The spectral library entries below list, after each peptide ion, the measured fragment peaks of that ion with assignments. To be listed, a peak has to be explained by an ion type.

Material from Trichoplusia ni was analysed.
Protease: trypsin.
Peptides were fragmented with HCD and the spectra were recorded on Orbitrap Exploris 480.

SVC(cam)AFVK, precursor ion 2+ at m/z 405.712
120.081=6 imm F;129.102=12 y1-H2O;130.086=5 y1-NH3;133.043=8 imm C(cam);147.113=11 y1;159.113=100 a2;
187.107=10 b2;191.118=1 internal AF-CO;204.080=5 internal C(cam)A-CO;219.112=2 internal AF;228.171=1 y2-H2O;232.075=17 internal C(cam)A;
246.181=8 y2;318.181=1 internal AFV;331.145=1 internal VC(cam)A;379.143=35 internal C(cam)AF;393.249=8 y3;464.286=7 y4;
478.212=4 internal VC(cam)AF;607.291=1 y5-NH3;624.317=40 y5;723.387=1 y6
Confidence in the match: 0.99

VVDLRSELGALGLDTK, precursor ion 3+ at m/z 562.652
129.102=16 y1-H2O;147.113=15 y1;171.149=100 a2;199.144=19 b2;230.149=16 y2-H2O;248.160=59 y2;
363.188=15 y3;533.295=43 y5;630.347=7 y12²⁺;646.379=22 y6;686.893=68 y13²⁺;717.415=9 y7;
744.407=92 y14²⁺;774.437=25 y8;793.944=24 y15²⁺;799.434=28 b7;969.527=11 b9;1040.580=19 b10
Confidence in the match: 0.99

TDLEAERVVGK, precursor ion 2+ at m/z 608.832
129.102=23 y1-H2O;130.087=11 y1-NH3;147.113=27 y1;189.087=22 a2;201.123=11 internal DL-CO;204.134=58 y2;
215.139=7 internal LE-CO;217.082=66 b2;229.119=6 internal DL;243.133=12 internal LE;303.203=10 y3;330.166=29 b3;
408.198=9 b7²⁺;444.248=8 y8²⁺;459.210=6 b4;500.793=65 y9²⁺;558.309=15 y10²⁺;558.371=18 y5;
599.827=16 precursor-H2O²⁺;687.414=31 y6;758.453=100 y7;815.390=14 b7;869.483=17 y8-H2O;887.495=86 y8;
914.461=18 b8;985.532=20 a9;1000.578=40 y9;1013.526=31 b9;1070.547=14 b10;1115.596=10 y10
Confidence in the match: 0.99

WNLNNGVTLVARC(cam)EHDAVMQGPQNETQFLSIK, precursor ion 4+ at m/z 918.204
120.081=12 imm F;129.102=13 y1-H2O;130.086=8 y1-NH3;133.043=8 imm C(cam);147.113=20 y1;159.092=100 imm W;
226.118=9 internal PQ;260.197=16 y2;284.103=42 b2-NH3;301.130=43 b2;347.229=30 y3;397.185=9 b3-NH3;
460.313=14 y4;607.383=15 y5;644.333=16 y11-NH3²⁺;652.847=28 y11²⁺;681.358=9 y12²⁺;735.439=11 y6;
836.488=31 y7;882.932=10 b15²⁺;931.929=9 b16-NH3²⁺;940.443=12 b16²⁺;965.532=16 y8;967.447=17 b17-NH3²⁺;
975.966=14 b17²⁺;1016.988=16 b18-NH3²⁺;1025.496=18 b18²⁺;1079.573=35 y9;1082.506=11 b19-NH3²⁺;1146.544=11 b20-NH3²⁺;
1155.053=11 b20²⁺;1166.546=7 y20²⁺;1175.055=9 b21-NH3²⁺;1183.556=8 b21²⁺;1190.606=12 y10-NH3;1207.634=7 y10;
1304.683=23 y11;1361.703=37 y12;1472.740=8 y13-NH3;1489.765=7 y13;1620.802=10 y14
Confidence in the match: 0.99